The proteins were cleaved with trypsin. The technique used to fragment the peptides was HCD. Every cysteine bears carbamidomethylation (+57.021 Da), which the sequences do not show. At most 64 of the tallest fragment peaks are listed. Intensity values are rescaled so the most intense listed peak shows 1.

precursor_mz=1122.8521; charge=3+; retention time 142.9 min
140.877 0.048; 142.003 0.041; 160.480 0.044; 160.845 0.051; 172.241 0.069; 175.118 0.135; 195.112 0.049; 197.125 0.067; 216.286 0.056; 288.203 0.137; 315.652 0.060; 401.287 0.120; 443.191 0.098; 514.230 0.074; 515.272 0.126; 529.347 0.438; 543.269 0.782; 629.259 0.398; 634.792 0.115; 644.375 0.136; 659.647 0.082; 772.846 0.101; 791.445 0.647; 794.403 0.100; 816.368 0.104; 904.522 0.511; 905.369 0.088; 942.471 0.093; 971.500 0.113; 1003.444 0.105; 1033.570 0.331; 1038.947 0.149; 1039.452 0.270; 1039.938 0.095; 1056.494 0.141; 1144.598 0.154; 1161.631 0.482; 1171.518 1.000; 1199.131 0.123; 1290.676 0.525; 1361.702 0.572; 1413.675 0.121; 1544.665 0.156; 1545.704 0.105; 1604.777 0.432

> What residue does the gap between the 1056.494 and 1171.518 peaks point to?
A difference of 115.024 is observed; it matches aspartate (D), residue mass 115.027.

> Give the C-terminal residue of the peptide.
The residue is arginine (R).

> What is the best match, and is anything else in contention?
RPSMAPPGFDDPFESMDQAEQEIFDQLLR
Estimated confidence: 0.99
Lower-ranked matches: none in contention

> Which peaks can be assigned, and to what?
175.118 y1 | 288.203 y2 | 401.287 y3 | 529.347 y4 | 644.375 y5 | 791.445 y6 | 904.522 y7 | 1033.570 y8 | 1161.631 y9 | 1290.676 y10 | 1361.702 y11 | 1604.777 y13 | 543.269 b5 | 794.403 b8 | 1056.494 b10 | 1171.518 b11 | 634.792 b12^2+ | 1544.665 b14 | 772.846 b14^2+ | 816.368 b15^2+ | 1003.444 b18^2+ | 1038.947 b19^2+ | 1144.598 y9-NH3 | 1039.452 b10-NH3 | 195.112 PP internal | 514.230 PPGFD internal | 629.259 PPGFDD internal

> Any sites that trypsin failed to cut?
No missed sites.

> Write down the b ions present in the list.
b5, b8, b10, b11, b12, b14, b15, b18 and b19.